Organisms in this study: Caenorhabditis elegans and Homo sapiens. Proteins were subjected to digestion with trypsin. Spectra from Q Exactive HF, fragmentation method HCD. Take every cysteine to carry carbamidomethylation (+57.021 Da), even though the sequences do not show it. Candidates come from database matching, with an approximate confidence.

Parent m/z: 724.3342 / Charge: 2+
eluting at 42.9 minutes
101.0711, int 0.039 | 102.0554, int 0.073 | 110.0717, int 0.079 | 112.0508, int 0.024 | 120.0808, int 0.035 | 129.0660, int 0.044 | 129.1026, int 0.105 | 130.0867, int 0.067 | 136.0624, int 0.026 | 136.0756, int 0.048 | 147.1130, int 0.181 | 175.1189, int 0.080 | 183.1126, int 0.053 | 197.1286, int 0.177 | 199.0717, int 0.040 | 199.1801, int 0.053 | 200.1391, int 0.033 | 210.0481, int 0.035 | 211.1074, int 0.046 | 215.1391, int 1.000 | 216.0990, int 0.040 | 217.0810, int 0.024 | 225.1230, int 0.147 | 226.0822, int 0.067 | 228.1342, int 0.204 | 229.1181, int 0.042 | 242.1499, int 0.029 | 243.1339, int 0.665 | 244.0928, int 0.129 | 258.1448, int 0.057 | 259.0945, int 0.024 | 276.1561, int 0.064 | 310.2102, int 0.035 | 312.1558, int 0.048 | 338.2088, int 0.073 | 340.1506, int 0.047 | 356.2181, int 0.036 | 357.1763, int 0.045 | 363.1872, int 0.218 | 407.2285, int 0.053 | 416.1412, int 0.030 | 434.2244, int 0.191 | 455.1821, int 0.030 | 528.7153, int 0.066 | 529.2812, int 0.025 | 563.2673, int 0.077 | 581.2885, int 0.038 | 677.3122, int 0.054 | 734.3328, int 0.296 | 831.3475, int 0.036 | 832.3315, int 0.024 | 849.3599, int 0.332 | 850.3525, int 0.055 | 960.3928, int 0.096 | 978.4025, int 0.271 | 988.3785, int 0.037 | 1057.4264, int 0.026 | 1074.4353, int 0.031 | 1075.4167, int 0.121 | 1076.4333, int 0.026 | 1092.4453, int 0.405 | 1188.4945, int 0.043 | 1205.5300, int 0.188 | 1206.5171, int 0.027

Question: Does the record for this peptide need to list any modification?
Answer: No modification to report.

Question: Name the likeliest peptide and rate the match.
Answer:
1. ELLNEDGNEASEK: 0.99

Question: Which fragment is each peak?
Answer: 102.0554 a1, 129.1026 y1-H2O, 130.0867 y1-NH3, 147.1130 y1, 199.0717 int SE-H2O, 200.1391 int LN-CO, 215.1391 a2, 216.0990 int NE-CO, 217.0810 int SE, 225.1230 b2-H2O, 226.0822 int NE-H2O, 228.1342 int LN, 243.1339 b2, 244.0928 int NE, 258.1448 y2-H2O, 276.1561 y2, 338.2088 b3-H2O, 356.2181 b3, 357.1763 int LNE, 363.1872 y3, 416.1412 int NEDG, 434.2244 y4, 563.2673 y5, 581.2885 b5-H2O, 677.3122 y6, 734.3328 y7, 831.3475 y8-H2O, 832.3315 y8-NH3, 849.3599 y8, 960.3928 y9-H2O, 978.4025 y9, 1074.4353 y10-H2O, 1075.4167 y10-NH3, 1092.4453 y10, 1188.4945 y11-NH3, 1205.5300 y11

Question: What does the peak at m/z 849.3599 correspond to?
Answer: m/z 849.3599 = y8; the last 8 residues (DGNEASEK), charge 1+.

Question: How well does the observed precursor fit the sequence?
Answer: With a calculated m/z of 724.3310, the error comes to +4.4 ppm.

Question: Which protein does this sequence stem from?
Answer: Cytochrome P450 (cyp-32a1, Q27472, Caenorhabditis elegans), residues 278 to 290.